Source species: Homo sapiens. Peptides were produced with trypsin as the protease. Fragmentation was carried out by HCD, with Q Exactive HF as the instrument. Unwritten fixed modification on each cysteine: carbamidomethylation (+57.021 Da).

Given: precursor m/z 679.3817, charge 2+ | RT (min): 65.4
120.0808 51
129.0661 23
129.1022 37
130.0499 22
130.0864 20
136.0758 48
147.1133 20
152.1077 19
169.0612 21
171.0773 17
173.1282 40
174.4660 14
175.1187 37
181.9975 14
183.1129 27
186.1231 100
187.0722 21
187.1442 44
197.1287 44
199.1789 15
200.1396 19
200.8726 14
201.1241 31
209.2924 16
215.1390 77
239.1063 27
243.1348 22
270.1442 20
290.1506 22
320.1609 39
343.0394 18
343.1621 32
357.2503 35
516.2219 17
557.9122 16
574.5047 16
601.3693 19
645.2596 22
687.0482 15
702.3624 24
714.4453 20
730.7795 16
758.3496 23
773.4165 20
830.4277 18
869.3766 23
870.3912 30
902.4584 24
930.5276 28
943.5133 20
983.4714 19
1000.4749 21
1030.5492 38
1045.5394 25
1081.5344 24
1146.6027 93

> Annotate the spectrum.
129.1022 is y1-H2O+, 130.0864 is y1-NH3+, 147.1133 is y1+, 187.1442 is a2+, 197.1287 is b2-H2O+, 215.1390 is b2+, 357.2503 is y3+, 702.3624 is y6+, 830.4277 is y7+, 943.5133 is y8+, 1030.5492 is y9+, 1081.5344 is b10-NH3+

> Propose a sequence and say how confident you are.
LTISLQEESPLK (0.99)

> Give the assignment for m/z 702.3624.
The signal at m/z 702.3624 is annotated y6+: the last 6 residues (EESPLK), charge 1+.

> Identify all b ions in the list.
b2.